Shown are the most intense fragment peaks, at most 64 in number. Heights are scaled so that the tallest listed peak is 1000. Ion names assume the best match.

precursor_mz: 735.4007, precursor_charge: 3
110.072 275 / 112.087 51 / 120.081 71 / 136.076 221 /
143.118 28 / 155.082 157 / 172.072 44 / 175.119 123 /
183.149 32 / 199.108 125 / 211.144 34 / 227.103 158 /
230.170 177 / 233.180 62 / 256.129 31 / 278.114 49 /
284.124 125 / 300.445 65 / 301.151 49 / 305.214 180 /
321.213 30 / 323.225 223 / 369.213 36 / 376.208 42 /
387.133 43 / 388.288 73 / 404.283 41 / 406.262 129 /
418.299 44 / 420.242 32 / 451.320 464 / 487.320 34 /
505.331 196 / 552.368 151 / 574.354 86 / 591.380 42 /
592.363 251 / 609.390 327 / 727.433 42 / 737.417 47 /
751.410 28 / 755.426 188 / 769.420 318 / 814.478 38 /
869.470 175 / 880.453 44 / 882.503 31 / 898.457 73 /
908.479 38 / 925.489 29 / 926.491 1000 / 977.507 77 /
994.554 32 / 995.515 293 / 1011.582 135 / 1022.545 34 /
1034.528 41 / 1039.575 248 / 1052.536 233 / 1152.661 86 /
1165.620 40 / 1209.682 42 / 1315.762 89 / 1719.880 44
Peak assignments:
y1 +K[TMTpro]: 451.320
y2 +T: 552.368
y3 +G: 609.390
y4 +C[Carbamidomethyl]: 769.420
y5 +E: 898.457
y6 +P: 995.515
y7 +G: 1052.536
y8 +L: 1165.620
b1 +[TMTpro]-T: 406.262
b2 +V: 505.331
b3 +S: 592.363
b4 +Y: 755.426
b5 +N: 869.470
b6 +G: 926.491
b7 +I: 1039.575
b8 +L: 1152.661
b9 +G: 1209.682
y3-H2O: 591.380
y4-H2O: 751.410
y4-H2O 2+: 376.208
y5-H2O: 880.453
y6-H2O: 977.507
y7-H2O: 1034.528
b2-H2O: 487.320
b3-H2O: 574.354
b4-H2O: 737.417
b6-H2O: 908.479
b7-NH3: 1022.545
a4: 727.433
a7: 1011.582
int GP: 155.082
int NG: 172.072
int PE-CO: 199.108
int PE: 227.103
int YN: 278.114
int GPE: 284.124
int PEC[Carbamidomethyl]: 387.133
immonium Y: 136.076
cleaved tag: 305.214
Candidate: [TMTpro]-TVSYNGILGPEC[Carbamidomethyl]GTK[TMTpro]
Confidence in the match: confident, 99%
Other possibilities: none found
Chemical formula: C84[13C]14H160N20[15N]4O30S
Calculated mass: 2203.1804 Da
Precursor mass error: -0.1 ppm
Cleavages seen: 14 of 14
Protein match: Protein-glutamine gamma-glutamyltransferase 2 (TGM2, P21980)
Protein positions: 513-527
Precursor neutral mass: 2203.180 Da
Order not fixed by the main ion series: none

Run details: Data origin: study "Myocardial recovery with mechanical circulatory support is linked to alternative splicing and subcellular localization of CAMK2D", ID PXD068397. The sample analysed here came from Homo sapiens. Proteins were subjected to digestion with trypsin. The instrument in this experiment was Q Exactive HF-X. Multiply charged fragments may be listed at their singly charged m/z, since the data were charge-deconvoluted.